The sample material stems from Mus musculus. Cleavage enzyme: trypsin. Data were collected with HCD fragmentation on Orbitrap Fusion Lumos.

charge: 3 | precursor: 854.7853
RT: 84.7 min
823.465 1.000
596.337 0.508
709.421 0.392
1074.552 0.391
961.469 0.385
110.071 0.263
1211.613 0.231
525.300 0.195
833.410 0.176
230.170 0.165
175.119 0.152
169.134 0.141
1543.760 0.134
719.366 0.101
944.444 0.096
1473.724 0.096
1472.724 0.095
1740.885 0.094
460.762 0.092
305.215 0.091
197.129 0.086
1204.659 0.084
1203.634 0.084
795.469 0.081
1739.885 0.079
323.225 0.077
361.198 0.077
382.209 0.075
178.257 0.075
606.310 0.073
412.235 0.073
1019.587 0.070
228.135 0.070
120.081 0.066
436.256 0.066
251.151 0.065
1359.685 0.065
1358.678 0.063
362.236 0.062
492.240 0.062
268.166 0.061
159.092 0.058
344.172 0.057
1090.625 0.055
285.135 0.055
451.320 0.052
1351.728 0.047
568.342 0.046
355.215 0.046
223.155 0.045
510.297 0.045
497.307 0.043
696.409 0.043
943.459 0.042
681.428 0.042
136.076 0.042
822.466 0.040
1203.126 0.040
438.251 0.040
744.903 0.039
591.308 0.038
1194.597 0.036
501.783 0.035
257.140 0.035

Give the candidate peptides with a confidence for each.
[TMTpro]-GYALNPVANFHLQNGAVMWR - 99%

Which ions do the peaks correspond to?
- Imm-H, 110.07
- Imm-F, 120.08
- Imm-Y, 136.08
- Imm-W, 159.09
- int PV-CO, 169.13
- y1, 175.12
- int PV, 197.13
- int HL-CO, 223.16
- int LN, 228.14
- int HL, 251.15
- int FH-CO, 257.14
- int PVA, 268.17
- int FH, 285.14
- whole tag, 305.22
- y2-NH3, 344.17
- y2, 361.20
- b1, 362.24
- int NPVA, 382.21
- y3, 492.24
- a2, 497.31
- b2, 525.30
- a3, 568.34
- y4, 591.31
- b3, 596.34
- y10(2+), 606.31
- a4, 681.43
- b4, 709.42
- y6, 719.37
- b11(2+), 744.90
- a5, 795.47
- b5, 823.47
- y7, 833.41
- y8-NH3, 944.44
- y8, 961.47
- b7, 1019.59
- y9, 1074.55
- b8, 1090.63
- b9, 1204.66
- y10, 1211.61
- b10, 1351.73
- y11, 1358.68
- y11+i, 1359.69
- y12, 1472.72
- y12+i, 1473.72
- y13, 1543.76
- y15, 1739.89
- y15+i, 1740.89

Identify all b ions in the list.
b1, b2, b3, b4, b5, b7, b8, b9, b10 and b11.